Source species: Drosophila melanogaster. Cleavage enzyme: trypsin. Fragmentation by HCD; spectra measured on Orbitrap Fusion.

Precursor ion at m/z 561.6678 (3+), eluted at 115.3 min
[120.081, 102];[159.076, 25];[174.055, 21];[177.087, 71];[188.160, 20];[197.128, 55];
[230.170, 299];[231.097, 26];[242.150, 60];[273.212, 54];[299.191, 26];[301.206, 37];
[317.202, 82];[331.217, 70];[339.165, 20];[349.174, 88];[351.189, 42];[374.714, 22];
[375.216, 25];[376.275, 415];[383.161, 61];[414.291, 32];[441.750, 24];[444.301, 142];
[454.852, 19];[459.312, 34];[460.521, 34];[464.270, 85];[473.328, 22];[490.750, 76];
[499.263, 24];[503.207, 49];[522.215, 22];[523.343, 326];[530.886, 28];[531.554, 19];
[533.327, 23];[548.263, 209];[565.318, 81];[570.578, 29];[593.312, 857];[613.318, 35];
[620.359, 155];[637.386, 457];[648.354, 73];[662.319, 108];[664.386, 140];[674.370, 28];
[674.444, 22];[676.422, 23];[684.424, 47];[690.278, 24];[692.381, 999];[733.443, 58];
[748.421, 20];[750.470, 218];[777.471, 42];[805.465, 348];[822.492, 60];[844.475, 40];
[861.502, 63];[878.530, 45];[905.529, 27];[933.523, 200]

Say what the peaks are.
376.275: y_1
523.343: y_2
637.386: y_3
750.470: y_4
878.530: y_5
317.202: b_1
464.270: b_2
593.312: b_3
692.381: b_4
805.465: b_5
933.523: b_6
620.359: y_3-NH3
733.443: y_4-NH3
861.502: y_5-NH3
674.370: b_4-H2O
565.318: a_3
664.386: a_4
777.471: a_5
905.529: a_6
242.150: internal LQ
120.081: imm F
230.170: whole tag

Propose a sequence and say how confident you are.
(+229.16)-SFEVLQLNFK(+229.16) (prob. 99%)

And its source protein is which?
LD36341p (Smg5, Q9V414), residues 653 to 662.